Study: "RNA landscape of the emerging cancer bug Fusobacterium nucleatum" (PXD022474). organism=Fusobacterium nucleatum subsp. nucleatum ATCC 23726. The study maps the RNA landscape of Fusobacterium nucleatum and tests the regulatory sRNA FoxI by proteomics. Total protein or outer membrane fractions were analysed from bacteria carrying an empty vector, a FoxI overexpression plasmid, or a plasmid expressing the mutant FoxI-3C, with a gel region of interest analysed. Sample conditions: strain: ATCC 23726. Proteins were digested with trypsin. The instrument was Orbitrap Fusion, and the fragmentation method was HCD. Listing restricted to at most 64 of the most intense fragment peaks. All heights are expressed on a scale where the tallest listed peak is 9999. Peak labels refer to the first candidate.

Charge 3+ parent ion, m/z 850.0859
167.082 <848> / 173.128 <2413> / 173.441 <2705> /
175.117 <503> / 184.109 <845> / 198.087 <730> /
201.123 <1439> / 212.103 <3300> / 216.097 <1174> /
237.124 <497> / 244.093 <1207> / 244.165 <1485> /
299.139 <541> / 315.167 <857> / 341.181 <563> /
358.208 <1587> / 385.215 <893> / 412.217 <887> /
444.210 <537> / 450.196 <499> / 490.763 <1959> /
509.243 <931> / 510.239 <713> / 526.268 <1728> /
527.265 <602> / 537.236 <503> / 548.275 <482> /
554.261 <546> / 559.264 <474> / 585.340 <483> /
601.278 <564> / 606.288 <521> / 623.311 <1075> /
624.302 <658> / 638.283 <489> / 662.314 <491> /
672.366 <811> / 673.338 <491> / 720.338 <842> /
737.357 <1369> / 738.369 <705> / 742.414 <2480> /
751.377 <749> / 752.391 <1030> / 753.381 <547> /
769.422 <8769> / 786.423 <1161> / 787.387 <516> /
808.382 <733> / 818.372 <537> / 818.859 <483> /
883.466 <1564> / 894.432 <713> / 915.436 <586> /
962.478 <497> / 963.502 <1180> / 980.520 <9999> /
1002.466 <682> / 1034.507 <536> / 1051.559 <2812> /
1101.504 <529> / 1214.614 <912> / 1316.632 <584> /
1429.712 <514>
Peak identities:
y9	980.520
y7	769.422
internal PN	212.103
y10	1051.559
a2	173.128
y9(2+)	490.763
y3	358.208
y8	883.466
y2	244.165
b2	201.123
internal NE	244.093
internal NT	216.097
y7-NH3	752.391
y11	1214.614
y7(2+)	385.215
internal PSNI	412.217
b3	315.167
internal PN-CO	184.109
y6	672.366
internal NT-H2O	198.087
b10-H2O	1002.466
y3-NH3	341.181
b6-H2O	554.261
b4	444.210
y13	1429.712
y5	585.340
Ranking:
1. SLNEGATLM[+15.9949]SVNTYAPNPSNINPK (prob. 99%)
Modified residues: oxidation on M9 | Monoisotopic mass: 2547.2275 Da | Mass error: +3.3 ppm | Explained intensity: 61% | Bond coverage: 13 of 23 | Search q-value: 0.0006 | From protein: SH3b domain-containing protein (HMPREF0397_0745, D5RC10) | Position in protein: 153-176 | Protein's organism: Fusobacterium nucleatum | Residues whose order the peaks leave open: S1-L2, G5-V11, N12-T13, N20-I21, P23-K24